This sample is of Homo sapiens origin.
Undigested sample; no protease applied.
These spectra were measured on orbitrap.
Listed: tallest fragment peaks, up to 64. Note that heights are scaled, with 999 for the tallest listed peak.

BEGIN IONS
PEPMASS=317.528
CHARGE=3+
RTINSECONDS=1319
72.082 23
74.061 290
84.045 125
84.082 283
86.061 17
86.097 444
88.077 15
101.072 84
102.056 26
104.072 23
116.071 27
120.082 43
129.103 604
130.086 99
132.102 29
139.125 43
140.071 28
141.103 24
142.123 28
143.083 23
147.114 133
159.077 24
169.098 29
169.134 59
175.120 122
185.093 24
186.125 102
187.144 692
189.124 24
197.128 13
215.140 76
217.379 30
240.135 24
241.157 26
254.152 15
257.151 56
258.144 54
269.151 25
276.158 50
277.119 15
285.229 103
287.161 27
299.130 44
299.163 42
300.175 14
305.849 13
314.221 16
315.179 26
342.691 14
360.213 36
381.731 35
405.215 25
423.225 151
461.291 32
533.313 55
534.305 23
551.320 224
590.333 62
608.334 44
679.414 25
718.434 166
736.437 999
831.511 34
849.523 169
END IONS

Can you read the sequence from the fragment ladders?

From precursor m/z 317.528 and charge 3+, the neutral mass comes to 949.562 Da.

y series, read from the C-terminus, beginning at water plus a proton (19.018):
y1 147.114: +128.096 = K
y2 276.158: +129.044 = E
y3 423.225: +147.067 = F
y4 551.320: +128.095 = K
y5 679.414: +128.094 = K
y6 736.437: +57.023 = G
y7 849.523: +113.086 = L/I
From the final y ion to the whole peptide (MH+): 101.05 = T

With a calculated mass of 949.560 Da, TIGKKFEK is the matched peptide. The steps do not tell L from I, so the letters chosen there are not shown by the ladders.

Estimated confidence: high
Peak annotations: y1^2 = 74.061, immonium E-H2O = 84.045, immonium K-NH3 = 84.082, immonium L/I = 86.097, immonium E = 102.056, immonium F = 120.082, y1-H2O = 129.103, y1-NH3 = 130.086, y1 = 147.114, GK internal = 186.125, a2 = 187.144, b2-H2O = 197.128, b2 = 215.140, b3-H2O = 254.152, y2-H2O = 258.144, y2 = 276.158, FE internal = 277.119, GKK internal = 314.221, y6-NH3^2 = 360.213, y3-H2O = 405.215, y3 = 423.225, GKKF internal = 461.291, y4-H2O = 533.313, y4 = 551.320, y5 = 679.414, y6-H2O = 718.434, y6 = 736.437, y7-H2O = 831.511, y7 = 849.523